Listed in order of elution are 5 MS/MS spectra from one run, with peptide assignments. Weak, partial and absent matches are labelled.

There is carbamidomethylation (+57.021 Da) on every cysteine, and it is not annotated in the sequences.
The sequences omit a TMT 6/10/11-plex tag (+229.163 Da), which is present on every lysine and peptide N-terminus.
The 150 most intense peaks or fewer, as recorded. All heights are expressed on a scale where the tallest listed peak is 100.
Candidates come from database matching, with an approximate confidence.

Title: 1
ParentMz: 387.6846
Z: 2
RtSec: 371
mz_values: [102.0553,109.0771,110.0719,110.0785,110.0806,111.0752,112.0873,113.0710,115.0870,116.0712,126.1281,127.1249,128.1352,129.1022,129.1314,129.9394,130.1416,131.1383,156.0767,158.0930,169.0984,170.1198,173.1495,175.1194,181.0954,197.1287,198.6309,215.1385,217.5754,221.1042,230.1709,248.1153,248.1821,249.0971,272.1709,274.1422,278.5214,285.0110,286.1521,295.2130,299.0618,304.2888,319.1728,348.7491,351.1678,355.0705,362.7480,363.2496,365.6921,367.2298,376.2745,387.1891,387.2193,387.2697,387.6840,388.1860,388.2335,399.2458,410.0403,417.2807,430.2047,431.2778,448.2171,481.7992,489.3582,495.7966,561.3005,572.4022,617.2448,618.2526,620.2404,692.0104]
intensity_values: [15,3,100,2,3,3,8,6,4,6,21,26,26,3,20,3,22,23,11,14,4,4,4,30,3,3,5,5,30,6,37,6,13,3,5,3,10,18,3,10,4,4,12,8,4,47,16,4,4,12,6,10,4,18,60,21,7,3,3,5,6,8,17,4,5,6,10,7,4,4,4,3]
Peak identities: nothing assigned
Rank 1: unassigned
Precursor neutral mass: 773.355 Da

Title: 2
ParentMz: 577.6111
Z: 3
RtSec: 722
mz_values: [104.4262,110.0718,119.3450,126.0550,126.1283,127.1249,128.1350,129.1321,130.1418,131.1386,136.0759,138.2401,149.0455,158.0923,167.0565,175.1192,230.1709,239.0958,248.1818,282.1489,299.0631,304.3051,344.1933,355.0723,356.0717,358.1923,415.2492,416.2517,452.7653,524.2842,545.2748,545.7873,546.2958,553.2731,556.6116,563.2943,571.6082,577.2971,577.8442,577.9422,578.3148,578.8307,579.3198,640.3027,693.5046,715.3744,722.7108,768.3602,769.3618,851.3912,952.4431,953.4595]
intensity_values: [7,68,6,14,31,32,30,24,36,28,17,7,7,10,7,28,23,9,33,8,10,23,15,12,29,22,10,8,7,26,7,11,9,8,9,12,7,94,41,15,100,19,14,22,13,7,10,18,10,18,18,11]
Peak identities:
110.0718: imm H
126.1283: tag reporter
127.1249: tag reporter
128.1350: tag reporter
129.1321: tag reporter
130.1418: tag reporter
131.1386: tag reporter
136.0759: imm Y
158.0923: y1-NH3+
175.1192: y1+
230.1709: cleaved tag
358.1923: b4++
415.2492: b2+
553.2731: y5+
571.6082: p-H2O+++
640.3027: y6+
715.3744: b4+
768.3602: y7+
769.3618: y7+ M+1
952.4431: y9-CH4SO+
Rank 1: GQYHTM[Oxidation]QSGFSSR (80%)
Precursor neutral mass: 1729.811 Da

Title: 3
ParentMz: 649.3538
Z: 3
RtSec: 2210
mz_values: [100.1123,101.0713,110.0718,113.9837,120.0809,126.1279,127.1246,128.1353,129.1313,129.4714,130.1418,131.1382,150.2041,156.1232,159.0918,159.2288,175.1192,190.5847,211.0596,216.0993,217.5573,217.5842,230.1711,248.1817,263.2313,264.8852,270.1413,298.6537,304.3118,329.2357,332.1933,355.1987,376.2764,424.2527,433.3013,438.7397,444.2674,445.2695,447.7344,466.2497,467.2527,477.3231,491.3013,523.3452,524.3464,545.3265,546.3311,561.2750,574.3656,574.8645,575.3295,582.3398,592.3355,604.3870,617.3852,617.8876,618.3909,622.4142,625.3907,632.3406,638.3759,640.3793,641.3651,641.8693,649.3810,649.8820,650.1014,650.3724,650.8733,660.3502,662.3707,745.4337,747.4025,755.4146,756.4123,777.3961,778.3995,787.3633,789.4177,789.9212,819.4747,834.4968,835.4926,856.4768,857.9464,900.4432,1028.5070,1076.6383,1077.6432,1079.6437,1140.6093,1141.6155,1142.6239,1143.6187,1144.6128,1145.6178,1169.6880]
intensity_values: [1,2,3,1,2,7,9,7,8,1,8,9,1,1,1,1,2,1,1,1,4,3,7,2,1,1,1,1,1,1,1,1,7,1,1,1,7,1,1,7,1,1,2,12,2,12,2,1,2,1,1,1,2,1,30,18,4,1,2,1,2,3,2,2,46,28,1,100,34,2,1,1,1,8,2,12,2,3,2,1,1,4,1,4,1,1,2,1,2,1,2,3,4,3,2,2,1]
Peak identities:
101.0713: imm Q
126.1279: tag reporter
127.1246: tag reporter
128.1353: tag reporter
129.1313: tag reporter
130.1418: tag reporter
131.1382: tag reporter
230.1711: cleaved tag
376.2764: y1+
491.3013: y2+
561.2750: b3+
604.3870: y3+
787.3633: b5+
819.4747: y5+
900.4432: b6+
1028.5070: b7+
Rank 1: NCGPELQVTNIDK (85%)
Mass error: +2.6 ppm | Explained intensity: 15% | Precursor neutral mass: 1945.040 Da | Order not fixed by the main ion series: N1-G3, P4-E5, T9-N10

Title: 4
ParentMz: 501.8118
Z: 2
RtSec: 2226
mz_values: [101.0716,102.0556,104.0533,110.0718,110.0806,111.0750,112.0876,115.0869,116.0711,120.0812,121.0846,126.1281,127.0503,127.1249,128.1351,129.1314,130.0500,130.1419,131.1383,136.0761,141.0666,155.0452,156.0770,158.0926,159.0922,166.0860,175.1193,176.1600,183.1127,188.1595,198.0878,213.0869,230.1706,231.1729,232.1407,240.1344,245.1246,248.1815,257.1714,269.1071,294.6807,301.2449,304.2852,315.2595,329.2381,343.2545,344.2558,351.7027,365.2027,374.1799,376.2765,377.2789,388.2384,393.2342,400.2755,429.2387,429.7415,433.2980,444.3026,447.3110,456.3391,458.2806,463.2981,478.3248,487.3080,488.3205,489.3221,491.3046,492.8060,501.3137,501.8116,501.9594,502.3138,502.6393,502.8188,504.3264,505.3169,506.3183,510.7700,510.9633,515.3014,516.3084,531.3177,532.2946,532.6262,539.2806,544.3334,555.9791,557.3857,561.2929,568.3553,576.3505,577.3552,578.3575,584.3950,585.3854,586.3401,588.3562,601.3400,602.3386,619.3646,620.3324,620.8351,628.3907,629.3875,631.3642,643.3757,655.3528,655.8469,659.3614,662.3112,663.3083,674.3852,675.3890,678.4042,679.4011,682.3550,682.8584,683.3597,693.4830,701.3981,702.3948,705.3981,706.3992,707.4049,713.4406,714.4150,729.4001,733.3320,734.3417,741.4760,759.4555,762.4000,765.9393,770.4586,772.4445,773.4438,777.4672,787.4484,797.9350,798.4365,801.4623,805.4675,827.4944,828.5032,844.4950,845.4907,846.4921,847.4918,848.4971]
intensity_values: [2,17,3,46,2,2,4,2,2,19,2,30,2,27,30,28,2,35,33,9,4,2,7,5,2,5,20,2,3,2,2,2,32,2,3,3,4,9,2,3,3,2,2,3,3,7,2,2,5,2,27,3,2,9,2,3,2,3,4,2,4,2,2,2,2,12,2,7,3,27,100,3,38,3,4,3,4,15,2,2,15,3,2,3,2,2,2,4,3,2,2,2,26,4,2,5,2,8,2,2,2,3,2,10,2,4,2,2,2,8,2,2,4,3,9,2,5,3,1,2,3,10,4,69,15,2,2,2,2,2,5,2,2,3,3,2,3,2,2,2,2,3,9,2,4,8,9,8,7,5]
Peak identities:
112.0876: imm R-NH3
126.1281: tag reporter
127.1249: tag reporter
128.1351: tag reporter
129.1314: tag reporter
130.1419: tag reporter
131.1383: tag reporter
158.0926: y1-NH3+
175.1193: y1+
230.1706: cleaved tag
231.1729: cleaved tag M+1
245.1246: y2-NH3+
301.2449: a1+
329.2381: b1+
400.2755: b2+
487.3080: a3+
488.3205: y4+
489.3221: y4+ M+1
492.8060: p-H2O++
501.8116: p++
502.3138: p++ M+1
502.8188: p++ M+2
515.3014: b3+
516.3084: b3+ M+1
628.3907: b4+
674.3852: y6+
675.3890: y6+ M+1
741.4760: b5+
828.5032: b6+
Rank 1: VADLLSR (60%)
Precursor neutral mass: 1001.609 Da

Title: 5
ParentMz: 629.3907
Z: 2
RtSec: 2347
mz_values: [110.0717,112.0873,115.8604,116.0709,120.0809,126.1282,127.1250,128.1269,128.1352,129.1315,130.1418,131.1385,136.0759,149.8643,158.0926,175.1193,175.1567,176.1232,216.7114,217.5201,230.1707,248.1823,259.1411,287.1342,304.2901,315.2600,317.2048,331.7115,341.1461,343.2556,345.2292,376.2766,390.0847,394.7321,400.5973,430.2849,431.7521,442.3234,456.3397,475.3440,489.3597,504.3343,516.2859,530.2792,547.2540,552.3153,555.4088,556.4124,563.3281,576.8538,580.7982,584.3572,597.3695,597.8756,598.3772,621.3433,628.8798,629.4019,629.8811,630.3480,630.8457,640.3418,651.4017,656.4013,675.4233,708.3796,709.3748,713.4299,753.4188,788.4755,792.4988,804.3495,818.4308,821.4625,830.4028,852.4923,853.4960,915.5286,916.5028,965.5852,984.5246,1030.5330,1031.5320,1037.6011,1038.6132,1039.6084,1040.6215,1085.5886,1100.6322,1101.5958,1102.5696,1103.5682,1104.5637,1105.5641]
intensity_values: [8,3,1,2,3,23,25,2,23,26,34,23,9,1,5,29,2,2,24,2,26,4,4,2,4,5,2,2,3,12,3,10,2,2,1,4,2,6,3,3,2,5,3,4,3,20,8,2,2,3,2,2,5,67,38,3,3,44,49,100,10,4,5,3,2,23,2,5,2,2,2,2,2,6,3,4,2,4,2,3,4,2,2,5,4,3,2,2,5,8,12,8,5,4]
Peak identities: nothing assigned
Rank 1: unidentified
Precursor neutral mass: 1256.767 Da

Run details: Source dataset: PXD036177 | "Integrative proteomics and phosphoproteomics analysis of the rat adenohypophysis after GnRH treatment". Organism: Rattus norvegicus. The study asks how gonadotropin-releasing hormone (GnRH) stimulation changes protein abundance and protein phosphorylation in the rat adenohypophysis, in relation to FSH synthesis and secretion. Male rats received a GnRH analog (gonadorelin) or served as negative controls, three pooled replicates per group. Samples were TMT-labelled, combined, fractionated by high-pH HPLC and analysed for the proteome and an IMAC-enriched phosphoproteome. Sample details: material: adenohypophysis; multiplexed conditions: negative control and GnRH (gonadorelin) treated. Proteolysis: trypsin. Mass spectrometer Q Exactive HF, fragmentation HCD.